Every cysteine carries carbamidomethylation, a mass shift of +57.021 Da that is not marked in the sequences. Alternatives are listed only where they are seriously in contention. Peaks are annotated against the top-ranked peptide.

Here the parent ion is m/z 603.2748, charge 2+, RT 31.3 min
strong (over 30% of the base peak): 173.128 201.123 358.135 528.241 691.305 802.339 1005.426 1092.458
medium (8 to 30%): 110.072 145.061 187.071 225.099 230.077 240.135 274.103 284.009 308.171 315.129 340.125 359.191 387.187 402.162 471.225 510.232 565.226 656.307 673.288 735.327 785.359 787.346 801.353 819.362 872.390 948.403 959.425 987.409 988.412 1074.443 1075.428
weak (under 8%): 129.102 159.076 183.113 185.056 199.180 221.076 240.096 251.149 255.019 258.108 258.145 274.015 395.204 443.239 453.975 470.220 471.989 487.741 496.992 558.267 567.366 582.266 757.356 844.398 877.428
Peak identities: y(2) +SD 221.08; y(3) +H 358.14; y(5) +GI 528.24; y(6) +Y 691.31; y(7) +Q 819.36; y(8) +E 948.40; y(9) +G 1005.43; y(10) +S 1092.46; b(2) +IS 201.12; b(3) +G 258.15; b(4) +E 387.19; b(7) +QYG 735.33; y(3)-H2O 340.13; y(5)-H2O 510.23; y(6)-H2O 673.29; y(7)-H2O 801.35; y(7)-NH3 802.34; y(9)-H2O 987.41; y(10)-H2O 1074.44; y(10)-NH3 1075.43; b(2)-H2O 183.11; b(3)-H2O 240.14; a(2) 173.13; a(4) 359.19; internal SG 145.06; internal GE-CO 159.08; internal GE 187.07; internal HS 225.10; internal EQ-H2O 240.10; internal IH 251.15; internal EQ 258.11; internal SGE 274.10; internal GIH 308.17; internal GEQ 315.13; internal GIHS 395.20; internal SGEQ 402.16; H immonium 110.07; y(9)-H2O 13C 988.41
What it could be:
1. ISGEQYGIHSD | very high, 99%
Modifications: none
Chemical formula: C51H76N14O20
Share of listed intensity explained: 82%
Taxon: Homo sapiens
Stretches of unproven order: S10-D11

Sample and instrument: The sample is from Homo sapiens. Peptide fragmentation: HCD.